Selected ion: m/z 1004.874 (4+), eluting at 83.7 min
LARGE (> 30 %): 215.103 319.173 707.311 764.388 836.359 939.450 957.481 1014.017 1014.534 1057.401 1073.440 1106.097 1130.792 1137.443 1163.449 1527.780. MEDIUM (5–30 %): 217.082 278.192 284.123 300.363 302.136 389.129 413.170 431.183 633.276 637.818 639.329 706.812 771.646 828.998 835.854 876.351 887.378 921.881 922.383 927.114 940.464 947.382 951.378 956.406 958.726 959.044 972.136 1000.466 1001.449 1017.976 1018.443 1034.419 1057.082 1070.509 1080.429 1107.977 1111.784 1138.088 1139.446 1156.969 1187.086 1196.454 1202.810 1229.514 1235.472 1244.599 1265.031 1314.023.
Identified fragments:
  215.10 b2
  284.12 b3-H2O
  302.14 b3
  319.17 y3
  389.13 internal DSEG
  413.17 b4-H2O
  431.18 b4
  633.28 y11²⁺
  706.81 y12²⁺
  707.31 y6
  771.65 y19³⁺
  829.00 y21³⁺
  835.85 y14²⁺
  836.36 y7
  876.35 y23³⁺
  921.88 y16²⁺
  922.38 y16²⁺ isotope
  951.38 y8
  1080.43 y9
  1107.98 y19-H3PO4²⁺
  1137.44 y10
  1156.97 y19²⁺
  1229.51 y22-H3PO4²⁺
  1265.03 y23-H3PO4²⁺
  1314.02 y23²⁺
Top hit: VDSEGDFS[Phospho]ENDDAAGDFRS[Phospho]GDEEFKGEDELC[Carbamidomethyl]DSGR
Estimated probability: 85%
Other candidates: VDS[Phospho]EGDFSENDDAAGDFRS[Phospho]GDEEFKGEDELC[Carbamidomethyl]DSGR [10%]
The peaks do not settle the modification site.
Mods: phosphorylation on S8, phosphorylation on S19 and carbamidomethylation on C31
Monoisotopic mass: 4015.4525 Da
Measured neutral mass: 4015.467 Da

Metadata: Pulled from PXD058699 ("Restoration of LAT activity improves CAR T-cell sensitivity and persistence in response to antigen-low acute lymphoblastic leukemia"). The biological material was derived from Homo sapiens. The sample: strain: Jurkat (CD22BBz CAR clone) co-incubated with NALM6; material: cells; time: 15 min co-incubation; extract: phosphopeptides (TiO2 and Fe-NTA enrichment); fraction: high pH fraction 6. The sample was digested using trypsin. MS instrument: Q Exactive HF-X | fragmentation: HCD.